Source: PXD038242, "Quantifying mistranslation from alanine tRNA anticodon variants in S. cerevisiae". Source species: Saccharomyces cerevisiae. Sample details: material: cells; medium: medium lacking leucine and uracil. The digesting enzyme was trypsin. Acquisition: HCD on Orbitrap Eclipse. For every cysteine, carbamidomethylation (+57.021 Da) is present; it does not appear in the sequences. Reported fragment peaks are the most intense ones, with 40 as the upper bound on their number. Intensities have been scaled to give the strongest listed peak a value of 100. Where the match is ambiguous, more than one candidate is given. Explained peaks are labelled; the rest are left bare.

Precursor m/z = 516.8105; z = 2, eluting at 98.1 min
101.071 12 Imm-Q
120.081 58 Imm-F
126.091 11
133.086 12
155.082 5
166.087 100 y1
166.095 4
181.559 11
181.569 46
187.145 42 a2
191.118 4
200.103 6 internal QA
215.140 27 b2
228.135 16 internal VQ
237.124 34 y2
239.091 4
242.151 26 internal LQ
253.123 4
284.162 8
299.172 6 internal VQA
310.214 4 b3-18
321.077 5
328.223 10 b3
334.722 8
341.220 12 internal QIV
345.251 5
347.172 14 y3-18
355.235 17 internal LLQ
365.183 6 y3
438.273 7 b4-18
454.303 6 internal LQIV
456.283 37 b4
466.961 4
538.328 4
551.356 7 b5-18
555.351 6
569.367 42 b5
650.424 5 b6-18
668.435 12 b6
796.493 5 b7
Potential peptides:
1) TLLQIVQAF - 99%
Precursor mass error: +4.8 ppm; Intensity explained: 78%; Cleavages seen: 7 of 8; Observed mass: 1031.606 Da; Cleavage: one end was not made by the enzyme; Order not fixed by the main ion series: T1-L2